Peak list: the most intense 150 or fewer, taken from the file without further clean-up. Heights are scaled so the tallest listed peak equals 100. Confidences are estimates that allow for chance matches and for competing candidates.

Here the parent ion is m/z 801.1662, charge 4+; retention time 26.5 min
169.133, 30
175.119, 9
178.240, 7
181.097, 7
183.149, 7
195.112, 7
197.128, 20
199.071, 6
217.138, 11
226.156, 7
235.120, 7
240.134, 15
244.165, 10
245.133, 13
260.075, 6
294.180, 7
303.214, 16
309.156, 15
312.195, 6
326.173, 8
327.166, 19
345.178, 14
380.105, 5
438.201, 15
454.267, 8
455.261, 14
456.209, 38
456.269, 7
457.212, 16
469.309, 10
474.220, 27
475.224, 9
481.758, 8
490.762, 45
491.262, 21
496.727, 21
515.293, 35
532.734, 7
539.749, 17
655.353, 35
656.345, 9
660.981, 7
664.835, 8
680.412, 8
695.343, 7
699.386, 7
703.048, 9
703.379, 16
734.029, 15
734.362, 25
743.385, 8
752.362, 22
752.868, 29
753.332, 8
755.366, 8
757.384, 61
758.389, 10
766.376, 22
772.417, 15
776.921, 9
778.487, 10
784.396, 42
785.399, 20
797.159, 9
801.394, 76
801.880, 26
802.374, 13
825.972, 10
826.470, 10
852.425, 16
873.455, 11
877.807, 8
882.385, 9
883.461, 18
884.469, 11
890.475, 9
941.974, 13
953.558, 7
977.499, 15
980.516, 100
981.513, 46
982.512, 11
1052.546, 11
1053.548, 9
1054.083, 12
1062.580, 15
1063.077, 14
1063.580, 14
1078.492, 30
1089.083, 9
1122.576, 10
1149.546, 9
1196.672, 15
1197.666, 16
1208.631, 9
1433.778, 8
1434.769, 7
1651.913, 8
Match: ESKEPTQKPSPHPVKPLTAAPVEAS[Phospho]PDRK, probability 0.90
Monoisotopic mass: 3200.6231 Da
Error: +3.9 ppm
Bonds covered: 11 of 28
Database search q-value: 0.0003
Source protein: Rab11 family-interacting protein 5 (Rab11fip5, Q8R361)
Position in protein: 506-534
Neutral mass: 3200.636 Da
Fragment annotation: 169.13 [int. PV-CO] | 197.13 [int. PV] | 199.07 [b2-H2O] | 226.16 [int. KP] | 235.12 [int. PH] | 240.13 [int. AAP] | 294.18 [int. PLT-H2O] | 303.21 [y2] | 312.20 [int. PLT] | 326.17 [int. PVE] | 327.17 [b3-H2O] | 345.18 [b3] | 454.27 [int. PLTAA] | 455.26 [int. PTQK] | 456.21 [b4-H2O] | 457.21 [b4-H2O 13C] | 474.22 [b4] | 475.22 [b4 13C] | 490.76 [y9-H3PO4^2] | 491.26 [y9-H3PO4^2 13C] | 515.29 [y4] | 539.75 [y9^2] | 655.35 [y6-H3PO4] | 664.84 [b12-H2O^2] | 753.33 [y6] | 757.38 [y14-H2O^2] | 766.38 [y14^2] | 784.40 [y7-H3PO4] | 785.40 [y7-H3PO4 13C] | 877.81 [y24^3] | 882.39 [y7] | 883.46 [y8-H3PO4] | 884.47 [y8-H3PO4 13C] | 980.52 [y9-H3PO4] | 981.51 [y9-H3PO4 13C] | 982.51 [y9-H3PO4 13C2] | 1054.08 [b20-NH3^2] | 1062.58 [b20^2] | 1063.08 [b20^2 13C] | 1063.58 [b20^2 13C2] | 1078.49 [y9] | 1089.08 [y20^2] | 1122.58 [y11-H3PO4] | 1149.55 [y10] | 1433.78 [y14-H3PO4] | 1434.77 [y14-H3PO4 13C]

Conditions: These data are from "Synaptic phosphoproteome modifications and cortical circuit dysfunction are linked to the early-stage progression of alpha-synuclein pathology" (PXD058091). Sample origin: Mus musculus. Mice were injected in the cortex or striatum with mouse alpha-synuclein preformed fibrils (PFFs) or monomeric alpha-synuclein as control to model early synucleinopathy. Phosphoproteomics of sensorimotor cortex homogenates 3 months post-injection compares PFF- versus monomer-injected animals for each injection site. Experimental condition: strain: C57; material: sensorimotor cortex homogenate; treatment: alpha-synuclein preformed fibrils; time: 3 months post-injection; extract: phosphopeptide enrichment (PolyMAC). The proteins were cleaved with trypsin. Instrument = Orbitrap Fusion Lumos; fragmentation = HCD.